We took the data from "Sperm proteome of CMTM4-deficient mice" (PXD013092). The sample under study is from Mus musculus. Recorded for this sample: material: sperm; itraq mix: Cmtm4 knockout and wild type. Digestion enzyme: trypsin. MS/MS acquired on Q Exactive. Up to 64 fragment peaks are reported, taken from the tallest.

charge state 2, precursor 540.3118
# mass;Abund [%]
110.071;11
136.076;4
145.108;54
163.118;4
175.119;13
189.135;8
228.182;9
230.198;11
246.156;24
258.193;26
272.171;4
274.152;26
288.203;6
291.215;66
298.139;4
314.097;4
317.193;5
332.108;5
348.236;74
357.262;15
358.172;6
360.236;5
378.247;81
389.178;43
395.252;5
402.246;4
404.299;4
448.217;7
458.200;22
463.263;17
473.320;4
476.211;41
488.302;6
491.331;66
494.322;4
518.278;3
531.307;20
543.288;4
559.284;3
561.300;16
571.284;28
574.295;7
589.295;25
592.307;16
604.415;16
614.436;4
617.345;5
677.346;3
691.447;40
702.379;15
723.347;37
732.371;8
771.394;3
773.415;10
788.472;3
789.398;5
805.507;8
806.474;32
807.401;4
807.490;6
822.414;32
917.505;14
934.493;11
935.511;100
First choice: (itraq4)-EDSILSK(itraq4)
Confidence in the match: 0.99
Modifications: an iTRAQ 4-plex tag on the N-terminus and an iTRAQ 4-plex tag on K7
Formula: C41[13C]6H82N10[15N]2O16
Precursor mass error: -2.2 ppm
Intensity explained: 54%
Bond coverage: 6 of 6
Measured neutral mass: 1078.609 Da
Stretches of unproven order: none
What each peak is: cleaved tag = 145.11, a1 = 246.16, b1 = 274.15, y1 = 291.22, y2-H2O = 360.24, y2 = 378.25, b2 = 389.18, a3 = 448.22, b3-H2O = 458.20, y3-H2O = 473.32, b3 = 476.21, y3 = 491.33, p-H2O^2 = 531.31, a4 = 561.30, b4-H2O = 571.28, b4 = 589.30, y4 = 604.42, y5 = 691.45, b5 = 702.38, b6-H2O = 771.39, y6 = 806.47